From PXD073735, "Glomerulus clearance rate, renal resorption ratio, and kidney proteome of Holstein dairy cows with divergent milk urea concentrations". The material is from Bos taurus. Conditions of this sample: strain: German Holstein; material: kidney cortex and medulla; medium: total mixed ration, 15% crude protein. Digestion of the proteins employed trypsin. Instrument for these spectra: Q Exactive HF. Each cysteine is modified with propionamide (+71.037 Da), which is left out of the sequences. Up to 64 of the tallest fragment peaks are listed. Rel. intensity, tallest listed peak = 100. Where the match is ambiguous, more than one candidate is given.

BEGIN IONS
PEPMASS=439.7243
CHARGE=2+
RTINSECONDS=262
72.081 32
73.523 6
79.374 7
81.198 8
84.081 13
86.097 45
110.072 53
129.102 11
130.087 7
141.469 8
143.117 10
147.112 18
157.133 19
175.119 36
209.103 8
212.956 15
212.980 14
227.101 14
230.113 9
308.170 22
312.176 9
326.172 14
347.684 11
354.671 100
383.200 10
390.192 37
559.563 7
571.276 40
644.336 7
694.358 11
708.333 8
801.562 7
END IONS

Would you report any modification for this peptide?
Negative.

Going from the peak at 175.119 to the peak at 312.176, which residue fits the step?
Subtraction gives 137.057, which matches the residue mass of histidine (H) (137.059).

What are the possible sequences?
{"VAHMQHR": 0.98}

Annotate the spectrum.
mz,ion
354.671,y5++
110.072,immonium H
571.276,y4+
390.192,y6++
175.119,y1+
72.081,immonium V
308.170,b3+
143.117,a2+
312.176,y2+
209.103,internal AH
708.333,y5+

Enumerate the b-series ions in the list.
b3.

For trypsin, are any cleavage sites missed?
None present.

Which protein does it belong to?
Sushi domain containing 2 (SUSD2, F1MSE7), residues 732 to 738.

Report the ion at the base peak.
That peak, m/z 354.671, is y5++: the last 5 residues (HMQHR), charge 2+.